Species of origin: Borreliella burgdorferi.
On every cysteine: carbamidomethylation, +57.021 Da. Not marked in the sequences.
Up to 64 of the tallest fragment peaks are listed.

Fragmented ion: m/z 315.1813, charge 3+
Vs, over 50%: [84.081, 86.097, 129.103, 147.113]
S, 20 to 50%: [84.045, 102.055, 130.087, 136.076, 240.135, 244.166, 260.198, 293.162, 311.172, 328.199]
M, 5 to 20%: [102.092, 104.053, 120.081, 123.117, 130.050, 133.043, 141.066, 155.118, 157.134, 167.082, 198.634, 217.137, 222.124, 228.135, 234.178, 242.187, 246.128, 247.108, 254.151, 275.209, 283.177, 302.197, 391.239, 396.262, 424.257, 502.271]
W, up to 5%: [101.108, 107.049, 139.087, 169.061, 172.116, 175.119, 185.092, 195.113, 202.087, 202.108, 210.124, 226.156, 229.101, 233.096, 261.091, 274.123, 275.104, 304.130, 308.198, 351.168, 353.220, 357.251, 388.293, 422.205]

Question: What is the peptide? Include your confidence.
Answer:
1. (-18.01)-EKAIEMLK, 0.99

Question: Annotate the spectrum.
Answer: 86.097 (imm L/I) | 129.103 (y1-H2O) | 84.081 (imm K-NH3) | 147.113 (y1) | 311.172 (b3) | 130.087 (y1-NH3) | 84.045 (a1) | 240.135 (b2) | 293.162 (b3-H2O) | 102.055 (imm E) | 260.198 (y2) | 502.271 (y4-H2O) | 222.124 (b2-H2O) | 396.262 (a4) | 104.053 (imm M) | 391.239 (y3) | 283.177 (a3) | 424.257 (b4) | 242.187 (y2-H2O) | 233.096 (internal-EM-CO) | 261.091 (internal-EM) | 101.108 (imm K)

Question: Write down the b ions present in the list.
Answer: b2, b3 and b4.

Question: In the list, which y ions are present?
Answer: y1, y2 and y3.